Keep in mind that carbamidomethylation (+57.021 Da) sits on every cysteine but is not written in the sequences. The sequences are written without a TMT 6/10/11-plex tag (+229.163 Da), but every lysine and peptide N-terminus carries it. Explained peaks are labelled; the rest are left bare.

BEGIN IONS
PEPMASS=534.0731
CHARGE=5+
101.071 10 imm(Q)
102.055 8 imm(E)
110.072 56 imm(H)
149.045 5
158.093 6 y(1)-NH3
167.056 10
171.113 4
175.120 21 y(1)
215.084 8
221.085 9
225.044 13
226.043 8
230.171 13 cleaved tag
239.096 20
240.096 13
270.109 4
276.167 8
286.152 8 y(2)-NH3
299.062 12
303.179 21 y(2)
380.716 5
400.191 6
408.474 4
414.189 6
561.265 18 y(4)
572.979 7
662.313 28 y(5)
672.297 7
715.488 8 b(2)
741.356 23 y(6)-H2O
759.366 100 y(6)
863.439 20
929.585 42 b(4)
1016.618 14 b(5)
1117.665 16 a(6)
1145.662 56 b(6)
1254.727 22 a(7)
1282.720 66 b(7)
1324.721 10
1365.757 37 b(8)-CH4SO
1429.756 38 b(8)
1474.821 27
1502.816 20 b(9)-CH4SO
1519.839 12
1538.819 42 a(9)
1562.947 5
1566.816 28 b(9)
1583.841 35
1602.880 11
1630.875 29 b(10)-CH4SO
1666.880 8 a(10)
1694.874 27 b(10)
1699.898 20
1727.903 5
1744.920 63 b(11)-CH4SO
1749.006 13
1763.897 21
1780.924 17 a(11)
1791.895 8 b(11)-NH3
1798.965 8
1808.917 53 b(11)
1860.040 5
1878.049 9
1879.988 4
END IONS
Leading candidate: KQVDSEHM(ox)HQNVPTEEQR (prob. 99%)
Mods: oxidation on M8
Molecular formula: C105[13C]8H182N32[15N]2O38S
Calculated monoisotopic mass: 2665.3284 Da
Precursor error: +0.3 ppm
Intensity explained: 72%
Bonds covered: 14 of 17
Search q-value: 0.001
Protein: Transcriptional regulator ATRX (ATRX, P46100)
Position in protein: 467-484
Organism: Homo sapiens
Measured neutral mass: 2665.329 Da

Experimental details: Sample from Homo sapiens. Recorded for this sample: strain: iPSC line with NKX2-1 GFP and SFTPC tdTomato reporters; material: iPSC-derived alveolar epithelial type 2 cells; genotype: doxycycline-inducible KRAS G12D in AAVS1; extract: whole proteome; tmt mix: doxycycline vs vehicle. Proteins were subjected to digestion with trypsin. Data were collected on Q Exactive HF-X. The software merged each recognised isotope cluster into one peak at charge 1.